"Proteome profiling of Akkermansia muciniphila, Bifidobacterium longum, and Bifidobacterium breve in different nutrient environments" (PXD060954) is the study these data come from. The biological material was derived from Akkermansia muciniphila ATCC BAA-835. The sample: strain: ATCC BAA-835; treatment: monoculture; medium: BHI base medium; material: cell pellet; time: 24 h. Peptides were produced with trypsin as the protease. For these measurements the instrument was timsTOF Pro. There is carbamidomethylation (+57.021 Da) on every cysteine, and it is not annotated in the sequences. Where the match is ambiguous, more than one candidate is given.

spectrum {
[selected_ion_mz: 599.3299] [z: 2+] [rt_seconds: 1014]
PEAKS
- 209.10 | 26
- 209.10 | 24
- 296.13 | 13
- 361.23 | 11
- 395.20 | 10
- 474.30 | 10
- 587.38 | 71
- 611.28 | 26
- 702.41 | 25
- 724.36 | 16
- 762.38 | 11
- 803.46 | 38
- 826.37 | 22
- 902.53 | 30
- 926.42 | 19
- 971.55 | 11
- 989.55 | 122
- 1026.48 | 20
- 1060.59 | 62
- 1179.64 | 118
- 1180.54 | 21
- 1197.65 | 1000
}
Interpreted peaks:
361.23,y3
474.30,y4
587.38,y5
702.41,y6
803.46,y7
902.53,y8
989.55,y9
1060.59,y10
209.10,b2
296.13,b3
395.20,b4
611.28,b6
724.36,b7
971.55,y9-H2O
1197.65,parent
Top hit: HASVTDLLSVR [secure, 99%]
Precursor error: -5.1 ppm | Share of listed intensity explained: 86% | Backbone bonds with an ion: 8 of 10 | Protein match: FtsX-like permease family protein (Amuc_0334, B2UMW7) | Position in protein: 929-939